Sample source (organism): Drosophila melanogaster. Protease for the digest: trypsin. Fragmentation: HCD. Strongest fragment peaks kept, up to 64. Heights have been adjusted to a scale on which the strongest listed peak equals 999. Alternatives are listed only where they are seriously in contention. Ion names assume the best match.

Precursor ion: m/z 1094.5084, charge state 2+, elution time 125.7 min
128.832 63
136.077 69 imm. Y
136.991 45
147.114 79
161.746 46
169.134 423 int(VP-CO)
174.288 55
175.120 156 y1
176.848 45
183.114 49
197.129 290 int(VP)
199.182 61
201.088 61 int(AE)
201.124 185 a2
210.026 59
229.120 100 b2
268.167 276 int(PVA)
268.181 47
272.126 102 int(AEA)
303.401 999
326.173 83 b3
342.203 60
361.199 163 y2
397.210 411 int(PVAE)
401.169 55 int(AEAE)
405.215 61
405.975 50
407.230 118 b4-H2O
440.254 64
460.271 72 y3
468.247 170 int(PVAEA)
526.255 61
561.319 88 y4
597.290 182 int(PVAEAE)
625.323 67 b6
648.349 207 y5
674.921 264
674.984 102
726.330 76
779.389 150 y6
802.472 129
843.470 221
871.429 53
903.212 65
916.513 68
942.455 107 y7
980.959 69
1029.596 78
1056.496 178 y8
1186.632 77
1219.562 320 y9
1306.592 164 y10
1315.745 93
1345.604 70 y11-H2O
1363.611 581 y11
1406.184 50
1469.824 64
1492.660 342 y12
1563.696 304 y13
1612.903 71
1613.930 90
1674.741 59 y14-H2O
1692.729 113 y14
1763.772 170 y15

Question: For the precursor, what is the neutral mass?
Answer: 2187.002 Da [(m/z − 1.00728) × 2].

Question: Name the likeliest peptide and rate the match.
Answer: EVPVAEAEGSYNYMSTVWR
Posterior probability: 99%

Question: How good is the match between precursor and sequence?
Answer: The calculated m/z equals 1094.5044; accordingly, the error equals +3.6 ppm.